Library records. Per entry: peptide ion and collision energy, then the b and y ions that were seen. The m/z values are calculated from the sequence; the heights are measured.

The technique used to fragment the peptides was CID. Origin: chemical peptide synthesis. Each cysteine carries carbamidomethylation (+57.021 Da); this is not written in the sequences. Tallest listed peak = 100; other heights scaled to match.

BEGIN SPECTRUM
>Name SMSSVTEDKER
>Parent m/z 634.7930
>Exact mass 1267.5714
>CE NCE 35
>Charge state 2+
picco 219.080 int. 8.74 = b2
picco 304.162 int. 4.22 = y2
picco 306.112 int. 4.11 = b3
picco 389.190 int. 4.34 = y6^2
picco 393.144 int. 2.04 = b4
picco 432.257 int. 32.76 = y3
picco 438.725 int. 6.88 = y7^2
picco 482.241 int. 21.69 = y8^2
picco 483.216 int. 0.90 = b9^2
picco 492.212 int. 6.93 = b5
picco 525.757 int. 76.32 = y9^2
picco 547.283 int. 17.48 = y4
picco 591.277 int. 11.19 = y10^2
picco 593.260 int. 6.18 = b6
picco 676.326 int. 22.49 = y5
picco 722.303 int. 1.38 = b7
picco 777.374 int. 100.00 = y6
picco 837.329 int. 6.51 = b8
picco 876.442 int. 20.95 = y7
picco 963.474 int. 19.58 = y8
picco 965.424 int. 1.42 = b9
picco 1050.506 int. 42.02 = y9
picco 1094.467 int. 9.84 = b10
picco 1181.547 int. 0.17 = y10
END SPECTRUM

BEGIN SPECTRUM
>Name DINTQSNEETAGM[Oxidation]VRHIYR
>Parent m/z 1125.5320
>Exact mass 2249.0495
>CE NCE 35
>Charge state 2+
picco 338.182 int. 1.51 = y2
picco 343.161 int. 0.27 = b3
picco 444.209 int. 0.70 = b4
picco 451.266 int. 1.02 = y3
picco 572.267 int. 2.16 = b5
picco 588.325 int. 7.18 = y4
picco 610.322 int. 1.47 = y10^2
picco 659.299 int. 1.38 = b6
picco 674.843 int. 3.37 = y11^2
picco 739.364 int. 1.87 = y12^2
picco 744.426 int. 1.96 = y5
picco 773.342 int. 1.33 = b7
picco 796.386 int. 1.60 = y13^2
picco 900.402 int. 3.73 = b16^2
picco 902.385 int. 6.77 = b8
picco 903.931 int. 3.08 = y15^2
picco 954.455 int. 1.49 = y16^2
picco 990.530 int. 1.87 = y7
picco 1031.428 int. 3.62 = b9
picco 1038.476 int. 9.71 = b18^2
picco 1047.552 int. 6.46 = y8
picco 1068.019 int. 100.00 = y18^2
picco 1203.512 int. 0.16 = b11
picco 1219.636 int. 7.09 = y10
picco 1260.534 int. 0.22 = b12
picco 1348.679 int. 6.25 = y11
picco 1407.569 int. 0.58 = b13
picco 1477.722 int. 0.82 = y12
picco 1506.638 int. 0.43 = b14
picco 1591.765 int. 0.45 = y13
picco 1662.739 int. 2.77 = b15
picco 1678.797 int. 1.01 = y14
picco 1799.798 int. 1.62 = b16
picco 1907.903 int. 0.30 = y16
picco 1912.882 int. 0.73 = b17
END SPECTRUM

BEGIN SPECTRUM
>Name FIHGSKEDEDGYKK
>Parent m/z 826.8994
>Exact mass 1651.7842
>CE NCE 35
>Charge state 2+
picco 261.160 int. 0.39 = b2
picco 275.208 int. 3.13 = y2
picco 398.219 int. 17.40 = b3
picco 400.208 int. 0.41 = b7^2
picco 427.698 int. 0.88 = y7^2
picco 438.271 int. 1.21 = y3
picco 455.240 int. 2.87 = b4
picco 457.722 int. 0.35 = b8^2
picco 492.219 int. 0.08 = y8^2
picco 495.293 int. 26.88 = y4
picco 522.243 int. 0.48 = b9^2
picco 542.272 int. 5.92 = b5
picco 556.267 int. 0.26 = y9^2
picco 610.320 int. 7.93 = y5
picco 628.294 int. 4.51 = y11^2
picco 670.367 int. 8.09 = b6
picco 689.799 int. 17.03 = b12^2
picco 696.823 int. 100.00 = y12^2
picco 739.362 int. 21.30 = y6
picco 753.847 int. 46.00 = b13^2
picco 799.410 int. 3.50 = b7
picco 854.389 int. 8.10 = y7
picco 914.437 int. 22.49 = b8
picco 983.432 int. 12.07 = y8
picco 1043.479 int. 8.72 = b9
picco 1111.527 int. 8.25 = y9
picco 1158.506 int. 35.25 = b10
picco 1198.559 int. 9.03 = y10
picco 1215.528 int. 3.59 = b11
picco 1255.580 int. 32.42 = y11
picco 1378.591 int. 21.30 = b12
picco 1392.639 int. 5.67 = y12
picco 1506.686 int. 3.05 = b13
END SPECTRUM

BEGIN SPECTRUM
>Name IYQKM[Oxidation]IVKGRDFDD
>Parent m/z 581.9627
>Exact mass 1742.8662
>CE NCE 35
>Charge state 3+
picco 249.072 int. 30.98 = y2
picco 267.158 int. 0.19 = b4^2
picco 277.155 int. 11.11 = b2
picco 334.138 int. 0.37 = y5^2
picco 340.675 int. 0.73 = b5^2
picco 396.140 int. 3.92 = y3
picco 397.217 int. 2.39 = b6^2
picco 405.213 int. 4.73 = b3
picco 426.696 int. 9.01 = y7^2
picco 446.752 int. 3.49 = b7^2
picco 476.230 int. 5.38 = y8^2
picco 510.799 int. 2.67 = b8^2
picco 511.167 int. 2.67 = y4
picco 532.772 int. 7.21 = y9^2
picco 533.308 int. 7.21 = b4
picco 539.310 int. 5.83 = b9^2
picco 606.290 int. 12.45 = y10^2
picco 617.360 int. 2.20 = b10^2
picco 670.337 int. 40.50 = y11^2
picco 674.874 int. 8.11 = b11^2
picco 680.344 int. 3.34 = b5
picco 724.290 int. 29.39 = y6
picco 734.367 int. 100.00 = y12^2
picco 748.408 int. 4.71 = b12^2
picco 793.428 int. 6.94 = b6
picco 805.922 int. 12.51 = b13^2
picco 815.898 int. 85.16 = y13^2
picco 852.385 int. 21.45 = y7
picco 892.496 int. 7.35 = b7
picco 951.453 int. 4.94 = y8
picco 1020.591 int. 0.11 = b8
picco 1064.537 int. 1.49 = y9
picco 1077.613 int. 0.12 = b9
picco 1211.573 int. 1.44 = y10
END SPECTRUM

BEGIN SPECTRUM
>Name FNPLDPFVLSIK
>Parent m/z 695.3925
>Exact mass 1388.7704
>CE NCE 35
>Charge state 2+
picco 260.197 int. 0.40 = y2
picco 262.119 int. 16.86 = b2
picco 347.229 int. 2.51 = y3
picco 353.729 int. 0.10 = y6^2
picco 359.171 int. 1.08 = b3
picco 402.255 int. 0.20 = y7^2
picco 459.768 int. 0.09 = y8^2
picco 460.313 int. 3.62 = y4
picco 472.255 int. 4.23 = b4
picco 516.310 int. 0.15 = y9^2
picco 559.381 int. 1.11 = y5
picco 564.837 int. 100.00 = y10^2
picco 587.282 int. 12.48 = b5
picco 621.858 int. 4.65 = y11^2
picco 684.335 int. 0.18 = b6
picco 706.450 int. 0.43 = y6
picco 803.503 int. 35.06 = y7
picco 831.404 int. 0.39 = b7
picco 918.529 int. 23.72 = y8
picco 930.472 int. 2.06 = b8
picco 1031.614 int. 3.77 = y9
picco 1043.556 int. 2.27 = b9
picco 1128.666 int. 51.70 = y10
picco 1130.588 int. 16.15 = b10
picco 1242.709 int. 0.12 = y11
picco 1243.672 int. 0.53 = b11
END SPECTRUM

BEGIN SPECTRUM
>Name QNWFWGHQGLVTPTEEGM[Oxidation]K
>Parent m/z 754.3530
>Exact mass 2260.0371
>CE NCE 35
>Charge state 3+
picco 243.109 int. 2.60 = b2
picco 294.148 int. 1.45 = y2
picco 305.131 int. 1.46 = y5^2
picco 351.170 int. 3.12 = y3
picco 355.655 int. 1.35 = y6^2
picco 404.181 int. 22.64 = y7^2
picco 429.188 int. 5.47 = b3
picco 454.705 int. 18.37 = y8^2
picco 478.712 int. 1.72 = b7^2
picco 480.212 int. 4.59 = y4
picco 504.239 int. 11.98 = y9^2
picco 571.252 int. 5.55 = b9^2
picco 576.257 int. 3.56 = b4
picco 589.292 int. 3.09 = y11^2
picco 609.255 int. 4.72 = y5
picco 627.794 int. 15.50 = b10^2
picco 653.321 int. 10.19 = y12^2
picco 677.328 int. 30.47 = b11^2
picco 710.303 int. 27.29 = y6
picco 721.851 int. 13.09 = y13^2
picco 727.852 int. 31.40 = b12^2
picco 762.336 int. 1.99 = b5
picco 776.378 int. 1.02 = b13^2
picco 807.355 int. 100.00 = y7
picco 819.357 int. 1.95 = b6
picco 826.902 int. 1.75 = b14^2
picco 843.401 int. 32.42 = y15^2
picco 891.423 int. 5.42 = b15^2
picco 908.403 int. 80.62 = y8
picco 916.935 int. 30.66 = y16^2
picco 955.945 int. 3.19 = b16^2
picco 956.416 int. 4.09 = b7
picco 984.455 int. 1.40 = b17^2
picco 1007.471 int. 41.63 = y9
picco 1009.975 int. 22.73 = y17^2
picco 1057.973 int. 2.06 = b18^2
picco 1066.997 int. 1.63 = y18^2
picco 1084.475 int. 0.85 = b8
picco 1120.555 int. 3.59 = y10
picco 1141.496 int. 1.06 = b9
picco 1177.577 int. 9.25 = y11
picco 1254.580 int. 2.81 = b10
picco 1305.635 int. 2.53 = y12
picco 1353.649 int. 2.81 = b11
picco 1442.694 int. 0.04 = y13
picco 1454.696 int. 2.14 = b12
picco 1499.716 int. 0.08 = y14
END SPECTRUM

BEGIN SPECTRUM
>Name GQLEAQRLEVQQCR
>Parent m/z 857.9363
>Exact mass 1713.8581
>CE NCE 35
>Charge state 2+
picco 299.171 int. 3.35 = b3
picco 335.150 int. 5.25 = y2
picco 392.209 int. 0.59 = b7^2
picco 428.214 int. 9.99 = b4
picco 463.208 int. 8.04 = y3
picco 499.251 int. 4.13 = b5
picco 513.272 int. 6.47 = b9^2
picco 544.785 int. 1.60 = y8^2
picco 591.267 int. 23.79 = y4
picco 608.814 int. 11.24 = y9^2
picco 626.836 int. 5.87 = b11^2
picco 627.310 int. 5.87 = b6
picco 644.333 int. 100.00 = y10^2
picco 690.335 int. 85.50 = y5
picco 708.854 int. 5.78 = y11^2
picco 765.396 int. 11.94 = y12^2
picco 770.880 int. 8.89 = b13^2
picco 783.411 int. 21.23 = b7
picco 819.378 int. 40.09 = y6
picco 829.426 int. 12.08 = y13^2
picco 896.495 int. 9.22 = b8
picco 932.462 int. 55.22 = y7
picco 1025.537 int. 86.67 = b9
picco 1088.563 int. 0.90 = y8
picco 1124.606 int. 40.87 = b10
picco 1216.621 int. 0.42 = y9
picco 1252.664 int. 32.45 = b11
picco 1380.723 int. 27.12 = b12
picco 1416.701 int. 0.44 = y11
picco 1540.754 int. 12.10 = b13
END SPECTRUM